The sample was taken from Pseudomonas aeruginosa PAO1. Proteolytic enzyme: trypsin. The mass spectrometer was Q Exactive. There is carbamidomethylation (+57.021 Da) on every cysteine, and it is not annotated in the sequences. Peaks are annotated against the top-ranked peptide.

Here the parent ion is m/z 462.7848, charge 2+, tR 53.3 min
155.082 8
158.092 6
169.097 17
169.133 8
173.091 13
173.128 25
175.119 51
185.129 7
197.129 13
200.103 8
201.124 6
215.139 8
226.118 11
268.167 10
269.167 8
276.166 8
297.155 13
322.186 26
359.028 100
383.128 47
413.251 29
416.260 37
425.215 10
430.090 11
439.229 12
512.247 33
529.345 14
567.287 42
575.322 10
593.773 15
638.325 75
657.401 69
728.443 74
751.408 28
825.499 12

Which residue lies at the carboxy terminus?
Arginine [R].

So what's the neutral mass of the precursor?
The m/z less the proton mass (1.00728), all multiplied by 2, is 923.555 Da.

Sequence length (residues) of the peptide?
Number of residues: 10.

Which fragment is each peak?
175.119: y1
416.260: y4
529.345: y5
657.401: y7
728.443: y8
825.499: y9
413.251: y9^2+
197.129: b2
268.167: b3
158.092: y1-NH3
169.133: a2
200.103: internal-AGA
226.118: internal-PAG
297.155: internal-PAGA

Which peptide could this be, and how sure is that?
- VPAGAIVAAR	confident, 99%
Probable second peptide in the scan: ATLAQYTR (2+), giving b2 173.091, y2 276.166, y3 439.229, y4 567.287, y5 638.325, y6 751.408